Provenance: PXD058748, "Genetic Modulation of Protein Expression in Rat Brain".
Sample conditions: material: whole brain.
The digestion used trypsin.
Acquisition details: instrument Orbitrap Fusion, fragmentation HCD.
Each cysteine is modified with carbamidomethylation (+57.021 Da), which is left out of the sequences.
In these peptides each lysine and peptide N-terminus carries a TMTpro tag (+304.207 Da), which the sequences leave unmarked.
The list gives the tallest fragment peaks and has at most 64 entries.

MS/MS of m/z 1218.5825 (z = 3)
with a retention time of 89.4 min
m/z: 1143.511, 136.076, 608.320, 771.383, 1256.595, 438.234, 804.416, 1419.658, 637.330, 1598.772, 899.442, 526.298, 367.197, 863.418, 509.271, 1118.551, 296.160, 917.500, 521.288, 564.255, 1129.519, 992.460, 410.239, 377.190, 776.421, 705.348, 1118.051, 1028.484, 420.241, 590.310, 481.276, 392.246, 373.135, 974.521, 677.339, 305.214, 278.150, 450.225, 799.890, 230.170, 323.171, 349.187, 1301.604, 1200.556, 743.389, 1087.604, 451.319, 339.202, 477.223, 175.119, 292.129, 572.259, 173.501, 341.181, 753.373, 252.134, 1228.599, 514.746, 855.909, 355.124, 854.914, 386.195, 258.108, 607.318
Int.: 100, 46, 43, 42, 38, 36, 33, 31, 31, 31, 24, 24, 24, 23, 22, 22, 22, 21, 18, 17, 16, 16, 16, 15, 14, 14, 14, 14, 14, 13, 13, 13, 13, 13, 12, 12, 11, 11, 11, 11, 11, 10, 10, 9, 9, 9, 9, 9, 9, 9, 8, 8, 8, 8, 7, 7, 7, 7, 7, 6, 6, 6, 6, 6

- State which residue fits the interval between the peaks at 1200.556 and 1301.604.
  The gap is 101.048, which matches threonine (T), residue mass 101.048.

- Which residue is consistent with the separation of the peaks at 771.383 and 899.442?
  Difference 128.059, in line with glutamine (Q) (residue mass 128.059).

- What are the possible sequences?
  SESYQEDIYPPTAAAQPSLTAHEWLSGMNR [99%]

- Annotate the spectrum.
  136.076	immonium Y
175.119	y1
258.108	QE internal
278.150	PPT-H2O internal
292.129	YQ internal
296.160	PPT internal
305.214	intact tag
341.181	PTAA internal
355.124	QED-H2O internal
367.197	PPTA internal
373.135	QED internal
392.246	b1
438.234	PPTAA internal
477.223	y4
509.271	PPTAAA internal
521.288	b2
564.255	y5
590.310	b3-H2O
607.318	PSLTAH internal
608.320	b3
677.339	y6
743.389	a4
753.373	b4-H2O
771.383	b4
799.890	y14++
854.914	y15-H2O++
863.418	y7
899.442	b5
992.460	y8
1028.484	b6
1118.051	y21++
1118.551	y21++ isotope
1129.519	y9
1143.511	b7
1200.556	y10
1228.599	a8
1256.595	b8
1301.604	y11
1419.658	b9
1598.772	y14

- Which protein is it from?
  Coronin (Coro2a, A0A0G2QC56), residues 380 to 409.

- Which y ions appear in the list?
  y1, y4, y5, y6, y7, y8, y9, y10, y11, y14 and y21.

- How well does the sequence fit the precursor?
  The error is -4.7 ppm relative to the theoretical m/z of 1218.5882.